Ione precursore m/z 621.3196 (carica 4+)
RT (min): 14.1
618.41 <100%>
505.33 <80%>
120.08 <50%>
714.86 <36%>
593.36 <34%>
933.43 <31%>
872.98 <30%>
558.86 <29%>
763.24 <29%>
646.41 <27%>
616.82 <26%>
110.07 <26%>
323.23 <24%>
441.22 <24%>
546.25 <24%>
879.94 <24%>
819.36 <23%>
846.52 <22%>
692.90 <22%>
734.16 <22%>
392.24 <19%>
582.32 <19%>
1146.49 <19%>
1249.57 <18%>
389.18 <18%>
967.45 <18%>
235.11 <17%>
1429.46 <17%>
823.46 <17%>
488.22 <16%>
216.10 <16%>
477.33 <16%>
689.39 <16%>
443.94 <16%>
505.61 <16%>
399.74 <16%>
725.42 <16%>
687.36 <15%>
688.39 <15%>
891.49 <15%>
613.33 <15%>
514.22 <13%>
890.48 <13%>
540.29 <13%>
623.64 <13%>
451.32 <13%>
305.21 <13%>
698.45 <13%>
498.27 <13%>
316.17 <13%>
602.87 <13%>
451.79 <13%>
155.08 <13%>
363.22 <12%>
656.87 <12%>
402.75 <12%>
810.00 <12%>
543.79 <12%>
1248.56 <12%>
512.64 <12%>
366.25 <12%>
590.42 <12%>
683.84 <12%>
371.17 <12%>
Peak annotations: [(441.22, "y3+"), (540.29, "y4+"), (687.36, "y5+"), (933.43, "y7+"), (1248.56, "y10+"), (546.25, "y14+++"), (392.24, "b1+"), (505.33, "b2+"), (618.41, "b3+"), (846.52, "b5+"), (477.33, "a2+"), (590.42, "a3+"), (616.82, "precursor-H2O++++"), (389.18, "internal PGSF"), (110.07, "imm H"), (120.08, "imm F"), (305.21, "whole tag"), (1249.57, "y10+ 13C")]
Top hit: (+304.21)-SLLLDPGSFVESDMFVEHR
Est. probability: 0.99
Modified residues: a TMTpro tag on the N-terminus | Molecular formula: C105[13C]7H173N25[15N]2O34S | Mass error: -1.7 ppm | Explained intensity: 39% | Bond coverage: 9 of 18 | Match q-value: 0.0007 | Protein: Propionyl-CoA carboxylase beta chain, mitochondrial (PCCB, P05166) | Location: 71-89 | Protein's organism: Homo sapiens | Order taken from the database: L4-D5, P6-F9, V10-S12, D13-M14, E17-R19

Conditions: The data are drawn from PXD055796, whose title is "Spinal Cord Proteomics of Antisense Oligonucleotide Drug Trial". Organism(s): Homo sapiens. Sample details: run type: fraction series; material: spinal cord tissue; extract: high-pH reversed-phase peptide fraction; fraction: 86. Digestion: trypsin. Run on Orbitrap Astral, fragmented with HCD.